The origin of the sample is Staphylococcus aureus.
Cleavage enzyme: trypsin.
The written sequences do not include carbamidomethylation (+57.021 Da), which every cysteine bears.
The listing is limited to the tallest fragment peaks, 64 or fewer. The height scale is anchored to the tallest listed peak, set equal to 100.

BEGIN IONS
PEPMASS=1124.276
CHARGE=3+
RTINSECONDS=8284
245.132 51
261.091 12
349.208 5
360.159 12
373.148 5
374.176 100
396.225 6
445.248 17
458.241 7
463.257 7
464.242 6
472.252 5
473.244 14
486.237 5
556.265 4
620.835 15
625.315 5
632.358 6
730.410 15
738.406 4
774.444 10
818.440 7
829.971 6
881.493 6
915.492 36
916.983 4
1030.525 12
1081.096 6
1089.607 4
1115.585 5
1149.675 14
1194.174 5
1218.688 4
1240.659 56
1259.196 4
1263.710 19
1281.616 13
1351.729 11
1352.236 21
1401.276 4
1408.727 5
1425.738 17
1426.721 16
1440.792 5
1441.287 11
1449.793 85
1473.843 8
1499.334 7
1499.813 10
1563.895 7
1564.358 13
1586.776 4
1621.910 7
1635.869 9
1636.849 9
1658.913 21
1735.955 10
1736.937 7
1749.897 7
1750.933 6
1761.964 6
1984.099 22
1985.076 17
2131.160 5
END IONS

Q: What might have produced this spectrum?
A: IMEVPVGEELIGRVVNPLGQPIDGQGPINTTK (99%)

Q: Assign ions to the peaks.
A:
245.132	b2
261.091	ME internal
349.208	y3
360.159	MEV internal
374.176	b3
396.225	PLGQ internal
445.248	y4-H2O
458.241	y9++
463.257	y4
473.244	b4
620.835	y12++
730.410	y7
818.440	y16++
915.492	y9
1030.525	y10
1081.096	y21++
1194.174	y23++
1240.659	y12
1351.729	y26++
1352.236	y26++ 13C
1401.276	y27++
1408.727	y14-NH3
1425.738	y14
1440.792	y28-H2O++
1441.287	y28-NH3++
1449.793	y28++
1499.334	y29++
1621.910	b15
1635.869	y16
1735.955	b16
1749.897	y17
1985.076	b19-H2O
2131.160	b20

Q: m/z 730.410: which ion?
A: The ion y7 accounts for m/z 730.410: the last 7 residues (GPINTTK), charge 1+.

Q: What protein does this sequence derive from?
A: ATP synthase subunit alpha (atpA, P63675), residues 94 to 125.